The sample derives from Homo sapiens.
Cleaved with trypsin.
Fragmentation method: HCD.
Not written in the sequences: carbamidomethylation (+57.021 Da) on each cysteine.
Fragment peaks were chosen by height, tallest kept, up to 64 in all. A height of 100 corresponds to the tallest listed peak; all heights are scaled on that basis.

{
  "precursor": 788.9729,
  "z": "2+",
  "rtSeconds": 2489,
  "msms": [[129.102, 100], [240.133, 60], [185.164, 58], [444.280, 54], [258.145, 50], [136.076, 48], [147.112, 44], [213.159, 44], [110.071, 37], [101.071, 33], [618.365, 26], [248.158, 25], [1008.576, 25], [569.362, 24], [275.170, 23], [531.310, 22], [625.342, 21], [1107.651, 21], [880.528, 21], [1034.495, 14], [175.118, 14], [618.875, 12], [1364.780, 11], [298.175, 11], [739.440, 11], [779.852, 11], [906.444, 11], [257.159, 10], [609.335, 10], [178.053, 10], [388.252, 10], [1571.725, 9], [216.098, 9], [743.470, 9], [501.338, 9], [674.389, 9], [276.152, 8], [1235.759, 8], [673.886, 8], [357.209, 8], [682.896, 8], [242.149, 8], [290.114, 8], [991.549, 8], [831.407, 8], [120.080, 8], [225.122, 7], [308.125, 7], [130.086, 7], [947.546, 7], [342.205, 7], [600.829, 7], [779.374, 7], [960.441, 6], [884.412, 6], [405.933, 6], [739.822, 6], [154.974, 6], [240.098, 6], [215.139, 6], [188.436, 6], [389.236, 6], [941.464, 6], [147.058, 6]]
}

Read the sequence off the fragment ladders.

Since the precursor at m/z 788.9729 has charge 2+, its neutral mass is 1575.931 Da.

Reading from the C-terminal end, the y series starts at water plus a proton (19.018):
y1 147.112: +128.094 = K
y2 275.170: +128.058 = Q
y3 388.252: +113.082 = L/I
y4 501.338: +113.086 = L/I
y6 743.470: +242.132 = maybe E + L/I, or K + N; order not shown
y7 880.528: +137.058 = H
y8 1008.576: +128.048 = Q
y9 1107.651: +99.075 = V
y10 1235.759: +128.108 = K
End of the y ladder to MH+: 341.18 = an unassigned stretch

Start at 1.007 (a proton) and follow the b series from the N-terminus:
b2 213.159: +212.152 = maybe L/I + V; order not shown
b3 342.205: +129.046 = E
b5 569.362: +227.157 = maybe A + R, or K + V; order not shown

Putting the steps together: [212.152]EKVQH[242.132]LLQK. This is not a full sequence. Leu and Ile weigh the same, so both are written L.

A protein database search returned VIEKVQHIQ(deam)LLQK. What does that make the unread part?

212.152 Da is VI, whose residues add up to 212.152.
242.132 Da is IQ(deam), whose residues add up to 242.127.
Whole peptide: calculated 1575.935 Da, measured 1575.931.

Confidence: 0.99
Peak assignments: 101.071 Q immonium | 110.071 H immonium | 129.102 y1-H2O | 130.086 y1-NH3 | 147.112 y1 | 185.164 a2 | 213.159 b2 | 242.149 internal LQ | 257.159 y2-H2O | 258.145 y2-NH3 | 275.170 y2 | 342.205 b3 | 388.252 y3 | 501.338 y4 | 569.362 b5 | 618.365 y10^2 | 673.886 y11-H2O^2 | 674.389 y11-NH3^2 | 682.896 y11^2 | 739.440 y12^2 | 743.470 y6 | 880.528 y7 | 991.549 y8-NH3 | 1008.576 y8 | 1107.651 y9 | 1235.759 y10 | 1364.780 y11